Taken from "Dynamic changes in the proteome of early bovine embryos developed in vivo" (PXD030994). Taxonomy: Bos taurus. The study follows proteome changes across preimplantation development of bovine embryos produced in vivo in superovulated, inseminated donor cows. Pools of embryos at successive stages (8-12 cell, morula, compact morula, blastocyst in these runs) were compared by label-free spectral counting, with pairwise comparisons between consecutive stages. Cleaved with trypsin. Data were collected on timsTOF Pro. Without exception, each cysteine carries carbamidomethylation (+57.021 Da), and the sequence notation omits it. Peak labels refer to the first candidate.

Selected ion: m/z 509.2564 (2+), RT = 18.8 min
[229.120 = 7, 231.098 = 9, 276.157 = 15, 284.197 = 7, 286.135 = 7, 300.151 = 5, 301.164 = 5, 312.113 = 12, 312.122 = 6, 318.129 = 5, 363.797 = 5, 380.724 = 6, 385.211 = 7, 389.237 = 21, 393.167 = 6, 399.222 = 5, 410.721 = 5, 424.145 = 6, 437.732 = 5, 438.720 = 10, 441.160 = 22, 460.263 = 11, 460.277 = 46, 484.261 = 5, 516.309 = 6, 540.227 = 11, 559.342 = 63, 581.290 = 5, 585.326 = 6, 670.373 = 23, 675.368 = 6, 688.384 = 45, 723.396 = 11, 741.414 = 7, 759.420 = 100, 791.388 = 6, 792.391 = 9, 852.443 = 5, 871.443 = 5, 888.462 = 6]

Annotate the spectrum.
a2 (231.098) | y2 (276.157) | internal VAL (284.197) | internal AEV (300.151) | y3 (389.237) | b4-H2O (441.160) | y4 (460.277) | b5-H2O (540.227) | y5 (559.342) | y6-H2O (670.373) | y6 (688.384) | y7-H2O (741.414) | y7 (759.420) | y8-NH3 (871.443) | y8 (888.462)

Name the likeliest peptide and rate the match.
EEAEVALEK
Certainty: 0.99

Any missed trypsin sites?
Missed cleavages: none.

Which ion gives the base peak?
The ion observed at m/z 759.420 is y7. It represents the last 7 residues (AEVALEK), charge 1+.

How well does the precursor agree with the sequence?
The calculated m/z equals 509.2586; accordingly, the error equals -4.3 ppm.